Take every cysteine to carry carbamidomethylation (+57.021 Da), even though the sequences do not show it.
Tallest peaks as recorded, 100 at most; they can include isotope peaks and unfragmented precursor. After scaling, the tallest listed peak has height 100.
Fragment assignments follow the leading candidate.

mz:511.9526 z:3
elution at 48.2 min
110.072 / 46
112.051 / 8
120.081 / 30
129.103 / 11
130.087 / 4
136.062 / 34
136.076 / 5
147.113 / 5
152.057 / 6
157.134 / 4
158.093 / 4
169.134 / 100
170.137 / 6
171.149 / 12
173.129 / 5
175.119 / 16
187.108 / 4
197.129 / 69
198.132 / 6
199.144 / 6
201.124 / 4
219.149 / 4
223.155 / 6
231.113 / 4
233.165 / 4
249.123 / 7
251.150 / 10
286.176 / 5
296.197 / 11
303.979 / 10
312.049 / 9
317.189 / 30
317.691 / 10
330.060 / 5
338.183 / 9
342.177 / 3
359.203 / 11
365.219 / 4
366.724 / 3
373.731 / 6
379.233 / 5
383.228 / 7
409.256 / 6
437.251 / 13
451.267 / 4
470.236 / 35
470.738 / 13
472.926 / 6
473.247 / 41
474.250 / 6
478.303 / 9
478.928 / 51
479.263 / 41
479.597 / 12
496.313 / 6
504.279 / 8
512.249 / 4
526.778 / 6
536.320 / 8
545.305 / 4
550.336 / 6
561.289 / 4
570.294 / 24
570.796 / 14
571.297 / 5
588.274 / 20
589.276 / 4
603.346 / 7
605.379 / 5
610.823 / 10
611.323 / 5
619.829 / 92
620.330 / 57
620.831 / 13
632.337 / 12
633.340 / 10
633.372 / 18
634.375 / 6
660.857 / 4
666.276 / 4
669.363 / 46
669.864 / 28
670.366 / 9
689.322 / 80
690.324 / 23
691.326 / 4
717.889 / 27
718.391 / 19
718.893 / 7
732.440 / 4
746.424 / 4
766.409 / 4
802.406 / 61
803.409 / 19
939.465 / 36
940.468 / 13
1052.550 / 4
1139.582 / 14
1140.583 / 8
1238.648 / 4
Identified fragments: 169.134 is a(2); 619.829 is y(11)^2; 689.322 is y(6); 197.129 is b(2); 802.406 is y(7); 620.330 is y(11)^2 M+1; 478.928 is y(13)^3; 669.363 is y(12)^2; 110.072 is imm. H; 479.263 is y(13)^3 M+1; 473.247 is y(4); 939.465 is y(8); 470.236 is y(8)^2; 669.864 is y(12)^2 M+1; 717.889 is y(13)^2; 570.294 is y(10)^2; 690.324 is y(6) M+1; 588.274 is y(5); 803.409 is y(7) M+1; 718.391 is y(13)^2 M+1; 633.372 is internal PVVSLH; 175.119 is y(1); 1139.582 is y(10); 570.796 is y(10)^2 M+1; 620.831 is y(11)^2 M+2; 437.251 is internal VSLH; 940.468 is y(8) M+1; 470.738 is y(8)^2 M+1; 171.149 is internal VV-CO; 479.597 is y(13)^3 M+2; 359.203 is y(3); 296.197 is b(3); 610.823 is y(11)-H2O^2; 251.150 is internal LH; 338.183 is internal SLH; 670.366 is y(12)^2 M+2; 1140.583 is y(10) M+1; 718.893 is y(13)^2 M+2; 383.228 is internal PVVS; 496.313 is internal PVVSL; 474.250 is y(4) M+1; 198.132 is b(2) M+1; 223.155 is internal LH-CO; 526.778 is y(9)^2; 634.375 is internal PVVSLH M+1; 170.137 is a(2) M+1; 199.144 is internal VV; 286.176 is internal VVS; 611.323 is y(11)-H2O^2 M+1; 571.297 is y(10)^2 M+2; 173.129 is internal SL-CO; 158.093 is y(1)-NH3; 589.276 is y(5) M+1; 561.289 is y(10)-H2O^2; 691.326 is y(6) M+2; 1052.550 is y(9); 732.440 is b(7); 187.108 is internal VS; 201.124 is internal SL; 451.267 is internal SLHI; 1238.648 is y(11); 366.724 is b(7)^2; 342.177 is y(3)-NH3
Top candidate: VPVVSLHITDNPSR
Confidence in the match: very high
PTMs: none | Elemental formula: C67H112N20O21 | Theoretical neutral mass: 1532.8311 Da | Error: +3.2 ppm | Intensity explained: 80% | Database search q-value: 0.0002 | Order not fixed by the main ion series: P12-S13

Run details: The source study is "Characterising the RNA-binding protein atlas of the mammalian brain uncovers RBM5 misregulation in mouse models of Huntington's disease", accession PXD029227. Source species: Mus musculus. The sample: material: brain hemisphere dissociated cells; genotype: wild type (R6/2 littermate); treatment: UV cross-linked (254 nm); extract: oligo(dT) pull-down of RNA-bound peptides; method: Q Exactive HF, C18 nanoLC, DDA. The proteins had been digested by trypsin. For these spectra the fragmentation method was HCD.